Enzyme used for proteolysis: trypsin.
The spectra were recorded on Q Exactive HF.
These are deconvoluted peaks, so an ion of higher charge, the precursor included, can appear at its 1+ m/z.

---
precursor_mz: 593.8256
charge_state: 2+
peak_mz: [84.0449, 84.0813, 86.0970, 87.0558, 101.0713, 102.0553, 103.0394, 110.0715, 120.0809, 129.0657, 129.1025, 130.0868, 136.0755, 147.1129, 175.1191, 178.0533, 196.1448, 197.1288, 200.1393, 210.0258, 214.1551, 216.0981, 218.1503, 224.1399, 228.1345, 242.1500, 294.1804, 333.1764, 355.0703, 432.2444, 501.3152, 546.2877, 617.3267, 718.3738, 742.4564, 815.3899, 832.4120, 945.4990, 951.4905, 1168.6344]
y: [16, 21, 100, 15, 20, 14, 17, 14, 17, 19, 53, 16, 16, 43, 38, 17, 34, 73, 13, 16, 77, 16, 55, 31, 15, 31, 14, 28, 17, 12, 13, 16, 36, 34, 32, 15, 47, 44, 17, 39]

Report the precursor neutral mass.
1185.637 Da = 2 × (m/z − 1.00728).

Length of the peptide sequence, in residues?
11 residues in total.

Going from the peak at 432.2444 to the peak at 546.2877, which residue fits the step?
The spacing of 114.0433 matches asparagine (N), whose residue mass is 114.0429.

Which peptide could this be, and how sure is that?
1. QLLNTANVDAK (0.99)

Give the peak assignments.
147.1129 → y1
218.1503 → y2
333.1764 → y3
432.2444 → y4
546.2877 → y5
617.3267 → y6
718.3738 → y7
832.4120 → y8
945.4990 → y9
242.1500 → b2
129.1025 → y1-H2O
130.0868 → y1-NH3
200.1393 → y2-H2O
815.3899 → y8-NH3
224.1399 → b2-H2O
951.4905 → b9-H2O
101.0713 → a1
214.1551 → a2
216.0981 → int. NT
228.1345 → int. LN
84.0449 → imm Q-NH3
84.0813 → imm K-NH3
86.0970 → imm L/I
87.0558 → imm N

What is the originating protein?
ADP-ribosylation factor GTPase-activating protein GLO3 (GLO3, P38682, Saccharomyces cerevisiae), residues 103 to 113.